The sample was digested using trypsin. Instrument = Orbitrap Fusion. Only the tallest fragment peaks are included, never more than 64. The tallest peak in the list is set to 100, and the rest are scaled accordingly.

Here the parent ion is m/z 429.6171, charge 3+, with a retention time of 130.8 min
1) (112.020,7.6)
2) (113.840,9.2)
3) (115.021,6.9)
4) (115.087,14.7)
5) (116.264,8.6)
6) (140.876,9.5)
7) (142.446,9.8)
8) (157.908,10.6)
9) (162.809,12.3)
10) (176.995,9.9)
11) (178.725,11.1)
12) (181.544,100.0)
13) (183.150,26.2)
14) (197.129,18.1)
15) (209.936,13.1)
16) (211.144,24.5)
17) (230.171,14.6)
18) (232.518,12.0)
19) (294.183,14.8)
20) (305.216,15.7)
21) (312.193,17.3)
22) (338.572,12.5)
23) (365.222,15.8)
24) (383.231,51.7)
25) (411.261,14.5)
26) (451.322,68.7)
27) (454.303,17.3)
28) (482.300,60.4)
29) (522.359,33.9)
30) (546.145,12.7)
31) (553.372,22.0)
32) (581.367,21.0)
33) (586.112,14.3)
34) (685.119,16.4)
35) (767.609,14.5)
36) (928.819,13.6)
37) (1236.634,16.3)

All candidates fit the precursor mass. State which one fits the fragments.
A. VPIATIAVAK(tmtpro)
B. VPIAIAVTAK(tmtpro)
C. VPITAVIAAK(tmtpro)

Choice C, VPITAVIAAK(tmtpro). Count the b and y ions that match: 4 for A, 3 for B and 6 for C.

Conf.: confident
Fragment ions:
- y1, 451.322
- y2, 522.359
- b2, 197.129
- b4, 411.261
- b5, 482.300
- b6, 581.367
- a5, 454.303
- a6, 553.372
- PIT-H2O internal, 294.183
- PIT internal, 312.193
- PITA internal, 383.231
- cleaved tag, 305.216